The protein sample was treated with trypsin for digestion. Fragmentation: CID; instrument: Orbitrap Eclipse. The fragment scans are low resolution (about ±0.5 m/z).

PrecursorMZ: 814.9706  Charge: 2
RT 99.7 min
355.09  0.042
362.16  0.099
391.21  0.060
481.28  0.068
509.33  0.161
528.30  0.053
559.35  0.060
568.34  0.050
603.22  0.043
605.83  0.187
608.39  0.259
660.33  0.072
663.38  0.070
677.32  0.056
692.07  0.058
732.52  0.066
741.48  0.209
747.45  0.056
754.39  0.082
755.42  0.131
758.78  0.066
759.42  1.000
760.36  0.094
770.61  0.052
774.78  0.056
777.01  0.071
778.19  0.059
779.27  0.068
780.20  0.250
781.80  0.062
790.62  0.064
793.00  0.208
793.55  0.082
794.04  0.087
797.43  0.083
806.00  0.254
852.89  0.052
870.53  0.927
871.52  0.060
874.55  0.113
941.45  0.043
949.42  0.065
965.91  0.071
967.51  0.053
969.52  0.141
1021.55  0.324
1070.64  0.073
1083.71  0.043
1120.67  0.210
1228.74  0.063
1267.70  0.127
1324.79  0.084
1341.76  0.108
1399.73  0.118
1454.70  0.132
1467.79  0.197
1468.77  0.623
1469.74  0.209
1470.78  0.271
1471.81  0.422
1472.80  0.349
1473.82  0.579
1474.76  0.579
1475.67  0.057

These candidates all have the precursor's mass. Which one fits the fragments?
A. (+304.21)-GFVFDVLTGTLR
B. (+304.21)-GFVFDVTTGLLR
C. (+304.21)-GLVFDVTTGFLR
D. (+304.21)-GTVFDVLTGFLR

B ((+304.21)-GFVFDVTTGLLR).

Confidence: high
Annotation:
362.16,b1
481.28,a2
509.33,b2
559.35,y5
608.39,b3
660.33,y6
741.48,y7-H2O
755.42,b4
759.42,y7
760.36,y7 M+1
806.00,prec-H2O(2+)
870.53,b5
871.52,b5 M+1
874.55,y8
941.45,a6
969.52,b6
1021.55,y9
1070.64,b7
1120.67,y10
1228.74,b9
1267.70,y11
1341.76,b10
1454.70,b11